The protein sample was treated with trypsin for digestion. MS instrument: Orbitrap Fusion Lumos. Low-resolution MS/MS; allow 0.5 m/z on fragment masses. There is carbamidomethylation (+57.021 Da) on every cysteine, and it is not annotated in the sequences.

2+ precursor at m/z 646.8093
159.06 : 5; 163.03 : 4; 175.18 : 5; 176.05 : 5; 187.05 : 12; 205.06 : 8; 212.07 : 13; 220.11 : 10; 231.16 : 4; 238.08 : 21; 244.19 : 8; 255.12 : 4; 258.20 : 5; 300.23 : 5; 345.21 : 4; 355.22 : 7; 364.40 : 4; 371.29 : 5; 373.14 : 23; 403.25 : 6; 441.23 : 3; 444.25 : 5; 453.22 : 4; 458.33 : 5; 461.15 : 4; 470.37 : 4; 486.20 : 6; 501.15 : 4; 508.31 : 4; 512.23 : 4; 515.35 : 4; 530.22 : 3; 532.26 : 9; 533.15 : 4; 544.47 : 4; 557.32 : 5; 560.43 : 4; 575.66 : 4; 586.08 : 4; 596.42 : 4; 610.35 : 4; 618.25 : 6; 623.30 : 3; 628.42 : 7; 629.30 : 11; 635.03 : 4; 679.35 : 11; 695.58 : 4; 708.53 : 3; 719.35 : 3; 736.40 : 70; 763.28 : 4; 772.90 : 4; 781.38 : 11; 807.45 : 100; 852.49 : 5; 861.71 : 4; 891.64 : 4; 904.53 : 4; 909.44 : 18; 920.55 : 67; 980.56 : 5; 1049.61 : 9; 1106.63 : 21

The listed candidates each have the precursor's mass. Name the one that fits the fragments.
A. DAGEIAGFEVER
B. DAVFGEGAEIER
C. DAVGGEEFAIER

A - DAGEIAGFEVER. In terms of matched b and y ions, the counts are 15 for A, 3 for B and 4 for C.

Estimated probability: 99%
Ions assigned: 159.06 (a2) | 175.18 (y1) | 187.05 (b2) | 244.19 (b3) | 345.21 (a4) | 355.22 (b4-H2O) | 373.14 (b4) | 403.25 (y3) | 458.33 (a5) | 486.20 (b5) | 515.35 (y4-NH3) | 532.26 (y4) | 533.15 (y4 isotope) | 557.32 (b6) | 679.35 (y5) | 719.35 (y6-NH3) | 736.40 (y6) | 807.45 (y7) | 920.55 (y8) | 1049.61 (y9) | 1106.63 (y10)